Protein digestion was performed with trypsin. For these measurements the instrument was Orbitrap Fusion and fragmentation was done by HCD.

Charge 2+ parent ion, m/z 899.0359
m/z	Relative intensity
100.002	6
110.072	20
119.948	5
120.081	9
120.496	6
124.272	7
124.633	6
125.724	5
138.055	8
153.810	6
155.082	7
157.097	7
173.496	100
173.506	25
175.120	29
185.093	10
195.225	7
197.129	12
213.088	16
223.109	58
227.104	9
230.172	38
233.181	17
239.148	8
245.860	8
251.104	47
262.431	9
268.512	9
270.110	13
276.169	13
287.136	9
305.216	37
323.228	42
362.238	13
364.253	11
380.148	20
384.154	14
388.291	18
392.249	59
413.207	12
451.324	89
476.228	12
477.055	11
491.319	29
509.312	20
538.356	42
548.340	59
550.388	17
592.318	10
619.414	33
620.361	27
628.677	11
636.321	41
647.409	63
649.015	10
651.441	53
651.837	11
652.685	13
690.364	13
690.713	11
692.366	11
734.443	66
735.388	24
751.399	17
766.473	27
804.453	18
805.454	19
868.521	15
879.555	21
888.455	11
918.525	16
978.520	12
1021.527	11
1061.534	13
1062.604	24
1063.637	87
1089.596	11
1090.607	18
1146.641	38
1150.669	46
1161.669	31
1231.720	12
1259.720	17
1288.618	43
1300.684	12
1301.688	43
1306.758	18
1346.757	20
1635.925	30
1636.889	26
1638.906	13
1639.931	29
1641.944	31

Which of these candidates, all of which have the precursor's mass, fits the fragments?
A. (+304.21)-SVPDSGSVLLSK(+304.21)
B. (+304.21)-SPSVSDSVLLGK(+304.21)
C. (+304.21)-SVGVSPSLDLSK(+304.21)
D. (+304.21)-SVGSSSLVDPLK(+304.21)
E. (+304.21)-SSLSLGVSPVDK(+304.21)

C
Ion matches (b and y): 9 for A, 3 for B, 17 for C, 6 for D and 4 for E.

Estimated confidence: 0.99
Marked peaks: y1 (451.324) | y2 (538.356) | y3 (651.441) | y4 (766.473) | y5 (879.555) | y7 (1063.637) | y8 (1150.669) | y10 (1306.758) | b1 (392.249) | b2 (491.319) | b3 (548.340) | b4 (647.409) | b5 (734.443) | b7 (918.525) | b9 (1146.641) | b10 (1259.720) | b11 (1346.757) | y9-H2O (1231.720) | a1 (364.253) | a4 (619.414) | int. PSLD (413.207) | cleaved tag (305.216)